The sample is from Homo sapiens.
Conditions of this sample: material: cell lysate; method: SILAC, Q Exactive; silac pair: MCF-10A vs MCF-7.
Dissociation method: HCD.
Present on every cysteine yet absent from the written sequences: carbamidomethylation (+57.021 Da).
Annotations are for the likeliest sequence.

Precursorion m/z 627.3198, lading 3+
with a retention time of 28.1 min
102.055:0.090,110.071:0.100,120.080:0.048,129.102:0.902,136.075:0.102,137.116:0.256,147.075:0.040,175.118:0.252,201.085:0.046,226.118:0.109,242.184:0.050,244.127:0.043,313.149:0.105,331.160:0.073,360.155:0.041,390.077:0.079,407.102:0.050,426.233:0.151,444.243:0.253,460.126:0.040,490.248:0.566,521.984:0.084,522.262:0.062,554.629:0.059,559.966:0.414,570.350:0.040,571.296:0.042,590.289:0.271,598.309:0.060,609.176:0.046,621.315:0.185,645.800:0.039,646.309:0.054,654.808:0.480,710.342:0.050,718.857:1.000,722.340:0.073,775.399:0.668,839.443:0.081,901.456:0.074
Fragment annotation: {"718.857": "y12++", "775.399": "y13++", "490.248": "y8++", "654.808": "y11++", "559.966": "y14+++", "590.289": "y10++", "444.243": "b4", "175.118": "y1", "621.315": "p-H2O+++", "426.233": "b4-H2O", "313.149": "b3-H2O", "102.055": "immonium E", "839.443": "y14++", "901.456": "b8", "722.340": "y6", "331.160": "b3", "522.262": "y4", "598.309": "y15+++", "242.184": "internal-KL", "710.342": "y12-NH3++", "120.080": "immonium F", "201.085": "internal-EA", "244.127": "internal-DK", "571.296": "b10-NH3++", "645.800": "y11-H2O++"}
Peptide: SDKLKEAETRAEFAER [almost certain, 99%]
PTMs: none
Monoisotopic mass: 1878.9436 Da
Mass error: -3.2 ppm
Explained intensity: 72%
Order taken from the database: A7-E8, T9-R10, A11-E12, F13-E15